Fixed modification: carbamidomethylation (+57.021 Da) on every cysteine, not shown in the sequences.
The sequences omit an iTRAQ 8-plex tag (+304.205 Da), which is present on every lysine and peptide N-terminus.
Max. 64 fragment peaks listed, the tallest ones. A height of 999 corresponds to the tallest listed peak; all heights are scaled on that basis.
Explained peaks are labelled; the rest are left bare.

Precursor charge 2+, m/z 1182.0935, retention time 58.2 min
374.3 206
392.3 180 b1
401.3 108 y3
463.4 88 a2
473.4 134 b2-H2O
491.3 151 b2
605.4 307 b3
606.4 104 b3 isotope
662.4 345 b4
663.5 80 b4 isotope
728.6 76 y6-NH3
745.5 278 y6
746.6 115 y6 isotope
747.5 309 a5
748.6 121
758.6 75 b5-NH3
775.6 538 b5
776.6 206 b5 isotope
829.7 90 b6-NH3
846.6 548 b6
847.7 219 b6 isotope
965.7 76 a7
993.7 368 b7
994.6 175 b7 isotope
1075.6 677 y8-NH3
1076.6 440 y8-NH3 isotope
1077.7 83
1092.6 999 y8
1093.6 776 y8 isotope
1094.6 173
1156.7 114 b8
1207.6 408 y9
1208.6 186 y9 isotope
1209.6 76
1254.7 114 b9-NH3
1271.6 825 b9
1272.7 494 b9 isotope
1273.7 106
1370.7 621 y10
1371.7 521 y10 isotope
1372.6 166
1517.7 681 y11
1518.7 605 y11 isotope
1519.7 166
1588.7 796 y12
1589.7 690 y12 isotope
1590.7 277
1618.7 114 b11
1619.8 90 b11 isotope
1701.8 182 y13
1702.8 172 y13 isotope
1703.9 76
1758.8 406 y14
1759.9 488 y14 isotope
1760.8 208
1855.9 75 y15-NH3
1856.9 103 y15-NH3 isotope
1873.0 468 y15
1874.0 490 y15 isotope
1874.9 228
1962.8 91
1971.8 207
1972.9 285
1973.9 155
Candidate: SVNGLAFYDW(+31.99)ENTELIR
Probability: 90%
PTMs: dioxidation on W10 | Molecular formula: C99[13C]7H159N26[15N]O34 | Calculated monoisotopic mass: 2362.1748 Da | Protein: Coatomer subunit beta' (Copb2, O35142) | Location: 443-459 | Neutral mass: 2362.172 Da

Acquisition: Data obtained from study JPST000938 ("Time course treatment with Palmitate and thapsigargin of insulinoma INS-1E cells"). The sample derives from Rattus rattus. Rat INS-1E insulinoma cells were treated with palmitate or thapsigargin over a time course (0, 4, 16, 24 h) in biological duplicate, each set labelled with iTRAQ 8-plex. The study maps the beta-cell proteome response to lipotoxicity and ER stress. Proteolytic enzyme: trypsin. The instrument in this experiment was LTQ Orbitrap Velos; ions were fragmented by CID. Low-resolution MS/MS; allow 0.5 m/z on fragment masses.